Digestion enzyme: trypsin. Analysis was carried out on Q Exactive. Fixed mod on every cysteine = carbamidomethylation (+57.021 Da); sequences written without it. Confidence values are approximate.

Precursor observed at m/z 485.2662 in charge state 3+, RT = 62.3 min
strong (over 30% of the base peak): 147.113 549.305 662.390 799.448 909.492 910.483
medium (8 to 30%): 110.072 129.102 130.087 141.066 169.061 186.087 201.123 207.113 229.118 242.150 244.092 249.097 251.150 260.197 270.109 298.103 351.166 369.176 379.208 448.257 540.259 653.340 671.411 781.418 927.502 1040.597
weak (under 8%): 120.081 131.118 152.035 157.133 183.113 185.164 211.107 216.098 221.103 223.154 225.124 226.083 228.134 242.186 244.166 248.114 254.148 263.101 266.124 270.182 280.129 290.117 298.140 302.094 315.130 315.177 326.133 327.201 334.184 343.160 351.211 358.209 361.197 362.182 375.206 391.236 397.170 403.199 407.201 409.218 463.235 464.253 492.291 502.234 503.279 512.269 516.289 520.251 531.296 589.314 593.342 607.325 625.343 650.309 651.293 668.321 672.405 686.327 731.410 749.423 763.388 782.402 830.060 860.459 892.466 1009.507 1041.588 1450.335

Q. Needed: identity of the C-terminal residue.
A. K = lysine.

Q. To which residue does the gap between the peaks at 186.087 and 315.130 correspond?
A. gap=129.043; residue=glutamate (E); residue mass=129.043

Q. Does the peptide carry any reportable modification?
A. No, none to report.

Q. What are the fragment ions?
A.
- 147.113: y1 +K
- 260.197: y2 +L
- 391.236: y3 +M
- 448.257: y4 +G
- 549.305: y5 +T
- 662.390: y6 +L
- 799.448: y7 +H
- 927.502: y8 +Q
- 464.253: y8^2
- 1040.597: y9 +I
- 186.087: b2 +AN
- 315.130: b3 +E
- 129.102: y1-H2O
- 130.087: y1-NH3
- 242.186: y2-H2O
- 531.296: y5-H2O
- 909.492: y8-H2O
- 910.483: y8-NH3
- 169.061: b2-NH3
- 298.103: b3-NH3
- 397.170: b4-NH3
- 201.123: EV-CO internal
- 211.107: EV-H2O internal
- 216.098: NE-CO internal
- 223.154: HL-CO internal
- 226.083: NE-H2O internal
- 229.118: EV internal
- 242.150: IQ internal
- 244.092: NE internal
- 251.150: HL internal
- 266.124: QH internal
- 290.117: TGM internal
- 343.160: NEV internal
- 379.208: IQH internal
- 403.199: LTGM internal
- 409.218: HLTG internal
- 492.291: IQHL internal
- 110.072: imm H

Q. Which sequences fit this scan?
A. ANEVIQHLTGMLK
Est. probability: 99%
Runners-up: nothing close

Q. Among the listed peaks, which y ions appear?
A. y1, y2, y3, y4, y5, y6, y7, y8 and y9.